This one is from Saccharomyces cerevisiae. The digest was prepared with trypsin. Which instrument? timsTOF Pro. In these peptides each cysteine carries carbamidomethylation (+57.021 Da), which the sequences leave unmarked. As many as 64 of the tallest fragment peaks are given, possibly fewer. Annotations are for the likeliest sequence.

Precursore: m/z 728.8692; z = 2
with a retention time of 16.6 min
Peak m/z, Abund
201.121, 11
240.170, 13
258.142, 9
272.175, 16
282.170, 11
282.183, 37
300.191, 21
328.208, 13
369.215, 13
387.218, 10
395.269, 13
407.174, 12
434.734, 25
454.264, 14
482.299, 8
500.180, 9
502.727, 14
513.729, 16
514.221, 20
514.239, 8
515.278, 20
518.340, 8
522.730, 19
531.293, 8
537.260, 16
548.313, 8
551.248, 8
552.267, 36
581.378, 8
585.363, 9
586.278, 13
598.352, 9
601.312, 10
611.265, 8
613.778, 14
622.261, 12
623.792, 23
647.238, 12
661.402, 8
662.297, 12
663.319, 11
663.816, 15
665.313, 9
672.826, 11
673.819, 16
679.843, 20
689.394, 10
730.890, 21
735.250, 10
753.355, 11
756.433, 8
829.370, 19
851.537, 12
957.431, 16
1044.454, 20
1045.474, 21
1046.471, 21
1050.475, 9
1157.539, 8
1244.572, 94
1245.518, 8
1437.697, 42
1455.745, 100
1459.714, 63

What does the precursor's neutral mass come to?
The value is 1455.724 Da, the product of (m/z − 1.00728) and 2.

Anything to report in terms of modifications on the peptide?
Modifications to report: none.

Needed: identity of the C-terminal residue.
Lysine, symbol K.

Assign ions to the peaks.
  552.27 y4+
  829.37 y6+
  957.43 y7+
  1044.45 y8+
  522.73 y8++
  1157.54 y9+
  1244.57 y10+
  300.19 b3+
  258.14 y2-H2O+
  513.73 y8-H2O++
  514.22 y8-NH3++
  613.78 y10-H2O++
  663.32 y11-H2O++
  663.82 y11-NH3++
  282.18 b3-H2O+
  395.27 b4-H2O+
  482.30 b5-H2O+

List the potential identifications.
IVSLSQNYFEEK, probability 0.99